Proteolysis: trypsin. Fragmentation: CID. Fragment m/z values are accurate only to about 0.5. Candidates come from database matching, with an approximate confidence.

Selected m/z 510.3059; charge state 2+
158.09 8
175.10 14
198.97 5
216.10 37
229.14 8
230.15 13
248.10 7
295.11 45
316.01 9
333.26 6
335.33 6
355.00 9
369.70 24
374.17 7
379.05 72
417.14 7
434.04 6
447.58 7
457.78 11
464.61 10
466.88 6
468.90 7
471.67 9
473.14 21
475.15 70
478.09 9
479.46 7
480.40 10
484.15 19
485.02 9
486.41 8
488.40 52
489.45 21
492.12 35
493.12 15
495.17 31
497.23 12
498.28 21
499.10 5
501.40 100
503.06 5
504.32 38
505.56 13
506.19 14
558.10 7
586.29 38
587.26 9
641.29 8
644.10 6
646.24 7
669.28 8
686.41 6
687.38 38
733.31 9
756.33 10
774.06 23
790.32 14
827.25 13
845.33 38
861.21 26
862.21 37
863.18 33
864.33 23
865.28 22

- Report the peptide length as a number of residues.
  8 residues in total.

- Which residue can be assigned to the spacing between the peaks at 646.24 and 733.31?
  The match is serine (S): gap 87.07, residue mass 87.03.

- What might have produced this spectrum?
  [+229.1629]-GSVITSAR
Certainty: near certain

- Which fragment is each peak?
  175.10 = y(1), 333.26 = y(3), 434.04 = y(4), 646.24 = y(6), 733.31 = y(7), 374.17 = b(2), 473.14 = b(3), 586.29 = b(4), 687.38 = b(5), 845.33 = b(7), 229.14 = y(2)-17, 316.01 = y(3)-17, 417.14 = y(4)-17, 669.28 = b(5)-18, 756.33 = b(6)-18, 501.40 = precursor-18^2, 587.26 = b(4) 13C